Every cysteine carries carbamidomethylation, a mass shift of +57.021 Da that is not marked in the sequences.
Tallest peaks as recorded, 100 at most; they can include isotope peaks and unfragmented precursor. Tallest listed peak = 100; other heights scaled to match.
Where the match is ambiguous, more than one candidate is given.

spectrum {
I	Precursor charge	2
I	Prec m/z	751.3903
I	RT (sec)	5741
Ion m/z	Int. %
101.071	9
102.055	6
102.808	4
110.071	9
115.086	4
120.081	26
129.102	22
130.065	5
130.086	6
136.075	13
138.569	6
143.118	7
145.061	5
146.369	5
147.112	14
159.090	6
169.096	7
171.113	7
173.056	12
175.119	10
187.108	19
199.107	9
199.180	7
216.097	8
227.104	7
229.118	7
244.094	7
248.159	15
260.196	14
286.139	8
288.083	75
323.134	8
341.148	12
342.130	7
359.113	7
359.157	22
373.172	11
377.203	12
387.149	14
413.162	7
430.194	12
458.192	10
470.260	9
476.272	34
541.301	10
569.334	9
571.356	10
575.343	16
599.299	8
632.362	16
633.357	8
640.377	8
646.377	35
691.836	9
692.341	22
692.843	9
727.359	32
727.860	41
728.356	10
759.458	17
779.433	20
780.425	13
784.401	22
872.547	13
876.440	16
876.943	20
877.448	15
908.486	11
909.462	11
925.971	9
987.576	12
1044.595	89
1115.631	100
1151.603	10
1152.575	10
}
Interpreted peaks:
y1 +K	147.112
y2 +T	248.159
y3 +E	377.203
y4 +V	476.272
y5 +V	575.343
y6 +A	646.377
y7 +L	759.458
y8 +L	872.547
y9 +D	987.576
y10 +G	1044.595
y11 +A	1115.631
b2 +GD	173.056
b3 +D	288.083
b4 +V	387.149
b5 +A	458.192
y1-H2O	129.102
y1-NH3	130.086
a2	145.061
a4	359.157
a5	430.194
int. VA-CO	143.118
int. VA	171.113
int. DL	229.118
int. AGD	244.094
int. DVA	286.139
immonium E	102.055
Candidates:
1. GDDVAGDLLAVVETK (99%)
Calculated monoisotopic mass: 1500.7672 Da
Explained intensity: 50%
Cleavages seen: 13 of 14
Source protein: mannosyl-oligosaccharide glucosidase (TGME49_242020, S8GPY2)
Organism: Toxoplasma gondii
Observed mass: 1500.766 Da
Order not fixed by the main ion series: G1-D2

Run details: This one is from Toxoplasma gondii ME49. Recorded for this sample: strain: ME49; extract: in-gel tryptic digest. For digestion, trypsin was used. Note that the instrument was Orbitrap Eclipse.